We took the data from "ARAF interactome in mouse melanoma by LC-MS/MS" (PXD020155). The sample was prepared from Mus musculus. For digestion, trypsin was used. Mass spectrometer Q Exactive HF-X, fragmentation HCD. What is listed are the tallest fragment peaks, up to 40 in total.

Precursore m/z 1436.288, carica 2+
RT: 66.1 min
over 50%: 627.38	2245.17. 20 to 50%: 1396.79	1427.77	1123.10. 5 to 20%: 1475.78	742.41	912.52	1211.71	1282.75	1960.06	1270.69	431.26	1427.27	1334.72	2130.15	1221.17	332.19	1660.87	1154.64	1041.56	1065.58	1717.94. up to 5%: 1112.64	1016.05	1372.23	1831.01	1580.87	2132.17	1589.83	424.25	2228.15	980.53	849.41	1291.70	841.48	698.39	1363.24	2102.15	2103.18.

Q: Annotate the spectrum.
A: 332.19: y3 | 431.26: y4 | 627.38: y6 | 742.41: y7 | 841.48: y8 | 1041.56: y10 | 1154.64: y11 | 1291.70: y12 | 1475.78: y14 | 1589.83: y15 | 1660.87: y16 | 698.39: b6 | 912.52: b8 | 1112.64: b10 | 1211.71: b11 | 1282.75: b12 | 1396.79: b13 | 1580.87: b15 | 1717.94: b16 | 1831.01: b17 | 1960.06: b18 | 980.53: b18++ | 1016.05: b19++ | 2130.15: b20 | 1065.58: b20++ | 2245.17: b21 | 1123.10: b21++ | 1221.17: b23++ | 1270.69: b24++ | 1334.72: b25++ | 1363.24: b26++ | 2228.15: b21-NH3 | 1427.27: prec-H2O++ | 1427.77: prec-NH3++ | 424.25: internal PVVQ

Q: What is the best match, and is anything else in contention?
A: VTNRNITLSLVANPSHLEAVDPVVQGK 99%

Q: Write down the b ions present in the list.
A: b6, b8, b10, b11, b12, b13, b15, b16, b17, b18, b19, b20, b21, b23, b24, b25 and b26.

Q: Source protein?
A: 2-oxoglutarate dehydrogenase-like, mitochondrial (Ogdhl, E9Q7L0), residues 367 to 393.

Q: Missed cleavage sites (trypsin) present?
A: 1 missed: after R4.